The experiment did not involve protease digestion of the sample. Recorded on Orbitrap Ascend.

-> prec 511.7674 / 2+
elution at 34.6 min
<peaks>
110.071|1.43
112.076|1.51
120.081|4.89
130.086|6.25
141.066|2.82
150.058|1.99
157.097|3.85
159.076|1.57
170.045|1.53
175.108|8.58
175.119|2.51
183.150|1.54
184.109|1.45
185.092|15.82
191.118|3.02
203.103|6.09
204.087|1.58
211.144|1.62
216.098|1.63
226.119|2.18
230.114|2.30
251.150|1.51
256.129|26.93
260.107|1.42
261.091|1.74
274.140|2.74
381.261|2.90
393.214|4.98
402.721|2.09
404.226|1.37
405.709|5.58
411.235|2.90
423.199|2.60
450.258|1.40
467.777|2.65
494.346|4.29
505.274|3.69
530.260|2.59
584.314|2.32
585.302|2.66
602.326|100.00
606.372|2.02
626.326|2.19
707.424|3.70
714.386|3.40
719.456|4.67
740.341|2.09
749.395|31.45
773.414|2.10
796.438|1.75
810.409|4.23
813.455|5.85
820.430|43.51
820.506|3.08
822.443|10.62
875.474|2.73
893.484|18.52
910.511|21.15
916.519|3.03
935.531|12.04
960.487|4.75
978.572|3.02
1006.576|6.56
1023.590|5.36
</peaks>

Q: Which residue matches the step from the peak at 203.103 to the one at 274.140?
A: The residue mass of alanine (A) is 71.037, which matches the gap of 71.037.

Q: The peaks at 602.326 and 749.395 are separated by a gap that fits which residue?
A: The difference is 147.069, which corresponds to phenylalanine (F), residue mass 147.068.

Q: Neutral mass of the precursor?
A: With 1.00728 as the proton mass, (m/z − 1.00728) × 2 = 1021.520 Da.

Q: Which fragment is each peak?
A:
| m/z | ion |
|---|---|
| 175.119 | y1 +R |
| 404.226 | y3 +TQ |
| 505.274 | y4 +T |
| 602.326 | y5 +P |
| 749.395 | y6 +F |
| 820.430 | y7 +A |
| 203.103 | b2 +TT |
| 274.140 | b3 +A |
| 584.314 | y5-H2O |
| 585.302 | y5-NH3 |
| 185.092 | b2-H2O |
| 256.129 | b3-H2O |
| 175.108 | a2 |
| 230.114 | int TQ |
| 120.081 | immonium F |

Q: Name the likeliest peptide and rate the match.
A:
1) TTAFPTTQR, confident